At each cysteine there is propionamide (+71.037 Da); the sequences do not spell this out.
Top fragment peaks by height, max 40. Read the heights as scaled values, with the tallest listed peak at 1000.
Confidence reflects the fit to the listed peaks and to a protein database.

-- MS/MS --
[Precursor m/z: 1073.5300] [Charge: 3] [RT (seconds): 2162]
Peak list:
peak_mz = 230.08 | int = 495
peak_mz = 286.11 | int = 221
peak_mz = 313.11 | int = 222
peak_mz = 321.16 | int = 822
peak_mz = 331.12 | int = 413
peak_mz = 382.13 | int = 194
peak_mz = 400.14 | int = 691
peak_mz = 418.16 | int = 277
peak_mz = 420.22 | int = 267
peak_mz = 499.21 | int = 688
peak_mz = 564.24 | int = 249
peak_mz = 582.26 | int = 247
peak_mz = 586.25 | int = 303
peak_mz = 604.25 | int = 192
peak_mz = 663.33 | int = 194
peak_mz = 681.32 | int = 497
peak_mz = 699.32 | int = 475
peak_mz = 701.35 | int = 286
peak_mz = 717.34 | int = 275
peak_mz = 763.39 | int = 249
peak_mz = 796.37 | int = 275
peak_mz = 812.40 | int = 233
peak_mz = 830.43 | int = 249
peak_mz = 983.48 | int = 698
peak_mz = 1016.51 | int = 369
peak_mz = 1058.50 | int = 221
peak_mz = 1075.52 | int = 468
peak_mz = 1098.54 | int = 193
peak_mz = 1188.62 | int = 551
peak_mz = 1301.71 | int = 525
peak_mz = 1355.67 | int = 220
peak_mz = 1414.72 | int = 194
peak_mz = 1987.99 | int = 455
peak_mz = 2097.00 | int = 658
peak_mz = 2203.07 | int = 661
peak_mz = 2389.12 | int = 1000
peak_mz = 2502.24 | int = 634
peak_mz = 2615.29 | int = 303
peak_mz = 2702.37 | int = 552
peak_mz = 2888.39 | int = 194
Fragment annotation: y2 +CK (321.16), y3 +V (420.22), y6 +TIE (763.39), y8 +GY (983.48), y12 (1355.67), y18 (1987.99), y19^2 +Q (1058.50), y20 +S (2203.07), y21 +W (2389.12), y22 +I (2502.24), y23 +I (2615.29), y24 +S (2702.37), y26 +SV (2888.39), b2 +ND (230.08), b3 +T (331.12), b4 +S (418.16), b6 +VS (604.25), b7 +I (717.34), b8 +I (830.43), b9 +W (1016.51), b3-18 (313.11), b4-18 (400.14), b5-18 (499.21), b6-18 (586.25), b7-18 (699.32), b8-18 (812.40)
Peptide: NDTSVSIIWSQPEIVGHSGLDGYTIEVCK - firm, 99%
Mods: only the fixed ones
Chemical formula: C141H220N36O48S
Precursor error: +2.5 ppm
Share of listed intensity explained: 70%
Bonds covered: 15 of 28
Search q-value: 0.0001
Protein: Myosin-binding protein H (mybphb, A0A8C4IEE4)
Location: 95-123
Precursor neutral mass: 3217.568 Da
Stretches of unproven order: N1-D2, P12-H17, S18-D21, G22-Y23, T24-E26, C28-K29

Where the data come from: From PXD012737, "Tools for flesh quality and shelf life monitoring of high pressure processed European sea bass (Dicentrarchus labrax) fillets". This one is from Dicentrarchus labrax. Experimental condition: run type: pooled QC. Enzymatic digestion was performed using trypsin. Data acquired on TripleTOF 5600.